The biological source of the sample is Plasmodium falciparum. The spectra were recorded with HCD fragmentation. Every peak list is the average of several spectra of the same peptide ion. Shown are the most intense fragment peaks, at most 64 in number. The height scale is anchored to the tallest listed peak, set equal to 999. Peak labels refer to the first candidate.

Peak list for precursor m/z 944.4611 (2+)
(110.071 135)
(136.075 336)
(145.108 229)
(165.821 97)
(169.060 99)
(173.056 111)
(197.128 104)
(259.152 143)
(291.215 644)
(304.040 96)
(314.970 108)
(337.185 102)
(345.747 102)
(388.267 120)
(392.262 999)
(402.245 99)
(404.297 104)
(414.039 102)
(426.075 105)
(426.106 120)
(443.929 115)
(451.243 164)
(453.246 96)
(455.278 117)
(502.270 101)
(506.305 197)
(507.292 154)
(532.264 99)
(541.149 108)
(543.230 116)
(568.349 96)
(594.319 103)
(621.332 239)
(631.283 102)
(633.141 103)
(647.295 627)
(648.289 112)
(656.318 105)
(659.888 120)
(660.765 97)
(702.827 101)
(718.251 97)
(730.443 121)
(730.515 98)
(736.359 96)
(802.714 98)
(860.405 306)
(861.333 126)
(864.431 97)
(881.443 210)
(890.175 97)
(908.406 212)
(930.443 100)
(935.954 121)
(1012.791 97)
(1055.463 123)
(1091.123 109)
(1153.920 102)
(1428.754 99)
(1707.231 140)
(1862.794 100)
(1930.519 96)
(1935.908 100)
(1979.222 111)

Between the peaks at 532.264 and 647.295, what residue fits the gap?
The step is 115.031; aspartate (D) has residue mass 115.027 and matches it.

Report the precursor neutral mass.
1886.908 Da [(m/z − 1.00728) × 2].

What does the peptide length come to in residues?
13 residues.

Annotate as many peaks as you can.
291.215 y1
392.262 y2
507.292 y3
621.332 y4
881.443 y6
259.152 b1
532.264 b3
647.295 b4
860.405 b6
935.954 precursor-NH3²⁺
136.075 Imm-Y
145.108 tag ion
648.289 b4 13C

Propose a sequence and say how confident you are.
(itraq4)-NIC(cam)DVNFPYNDTK(itraq4)
How sure: firm

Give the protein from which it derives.
Putative histone-lysine N-methyltransferase 1 (SET1, C6KTD2), residues 3551 to 3563.

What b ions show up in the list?
b1, b3, b4 and b6.